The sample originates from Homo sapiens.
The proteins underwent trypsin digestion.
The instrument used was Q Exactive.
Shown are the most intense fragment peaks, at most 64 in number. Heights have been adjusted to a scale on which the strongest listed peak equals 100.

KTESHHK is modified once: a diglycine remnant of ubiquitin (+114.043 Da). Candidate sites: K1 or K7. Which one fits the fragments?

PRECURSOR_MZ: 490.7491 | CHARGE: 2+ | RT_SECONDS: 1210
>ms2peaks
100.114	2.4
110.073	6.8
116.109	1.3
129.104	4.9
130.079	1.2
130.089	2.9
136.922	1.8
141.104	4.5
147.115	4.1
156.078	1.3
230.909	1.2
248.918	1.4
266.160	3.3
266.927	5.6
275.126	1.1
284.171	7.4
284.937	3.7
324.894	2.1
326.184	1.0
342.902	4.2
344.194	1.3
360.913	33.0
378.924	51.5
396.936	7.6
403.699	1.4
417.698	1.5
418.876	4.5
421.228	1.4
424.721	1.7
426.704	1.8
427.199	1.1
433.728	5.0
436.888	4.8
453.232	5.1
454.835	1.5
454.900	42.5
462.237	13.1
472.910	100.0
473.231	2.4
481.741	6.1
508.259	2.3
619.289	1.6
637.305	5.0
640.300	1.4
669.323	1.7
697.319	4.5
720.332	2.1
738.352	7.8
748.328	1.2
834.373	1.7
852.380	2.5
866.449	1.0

Assigned site K1: K[GG]TESHHK. The assignment to K1 agrees with y2 at 284.171, y5 at 637.305 and y6 at 738.352, while the assignment to K7 does not.

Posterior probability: 99%
Peak identities: 110.07 = Imm-H, 130.09 = y1-NH3, 147.12 = y1, 266.16 = y2-H2O, 284.17 = y2, 326.18 = b2-H2O, 344.19 = b2, 417.70 = b6 2+, 421.23 = y3, 473.23 = b3, 481.74 = p-H2O 2+, 508.26 = y4, 619.29 = y5-H2O, 637.31 = y5, 697.32 = b5, 720.33 = y6-H2O, 738.35 = y6, 834.37 = b6